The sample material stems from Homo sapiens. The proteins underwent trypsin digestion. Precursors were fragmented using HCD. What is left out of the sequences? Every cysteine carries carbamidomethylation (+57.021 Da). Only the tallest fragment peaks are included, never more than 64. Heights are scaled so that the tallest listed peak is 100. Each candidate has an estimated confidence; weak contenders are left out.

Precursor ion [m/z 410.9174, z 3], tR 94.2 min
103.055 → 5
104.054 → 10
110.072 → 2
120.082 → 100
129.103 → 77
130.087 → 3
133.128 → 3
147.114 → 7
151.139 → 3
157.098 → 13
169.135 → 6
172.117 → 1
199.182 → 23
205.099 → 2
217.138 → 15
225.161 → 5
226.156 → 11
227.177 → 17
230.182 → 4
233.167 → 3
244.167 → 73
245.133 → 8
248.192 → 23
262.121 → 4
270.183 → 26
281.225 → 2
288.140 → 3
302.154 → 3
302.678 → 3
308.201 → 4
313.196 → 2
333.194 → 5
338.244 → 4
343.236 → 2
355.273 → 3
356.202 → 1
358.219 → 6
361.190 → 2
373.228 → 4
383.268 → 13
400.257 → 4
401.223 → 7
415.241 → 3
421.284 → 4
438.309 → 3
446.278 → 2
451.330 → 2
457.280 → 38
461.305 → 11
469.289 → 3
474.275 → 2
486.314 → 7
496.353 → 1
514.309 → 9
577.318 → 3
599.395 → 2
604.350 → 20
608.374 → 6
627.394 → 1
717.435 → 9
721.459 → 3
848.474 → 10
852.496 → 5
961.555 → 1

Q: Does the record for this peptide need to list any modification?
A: No modification to report.

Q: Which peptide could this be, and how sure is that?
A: GVLLMLFGGVPK 0.99

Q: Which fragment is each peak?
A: {"y1": 147.11, "y2": 244.17, "y3": 343.24, "y4": 400.26, "y5": 457.28, "y6": 604.35, "y6++": 302.68, "y7": 717.44, "y8": 848.47, "y9": 961.56, "b2": 157.10, "b3": 270.18, "b4": 383.27, "b5": 514.31, "b6": 627.39, "y1-NH3": 130.09, "y2-H2O": 226.16, "a2": 129.10, "a4": 355.27, "a5": 486.31, "a6": 599.40, "int(LL-CO)": 199.18, "int(FG)": 205.10, "int(LM-CO)": 217.14, "int(LL)": 227.18, "int(LM)": 245.13, "int(FGG)": 262.12, "int(LLM)": 358.22, "int(FGGV)": 361.19, "Imm-M": 104.05, "Imm-F": 120.08}

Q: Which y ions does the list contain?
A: y1, y2, y3, y4, y5, y6, y7, y8 and y9.

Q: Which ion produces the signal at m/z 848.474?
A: m/z 848.474 is due to y8, that is, the last 8 residues (MLFGGVPK), charge 1+.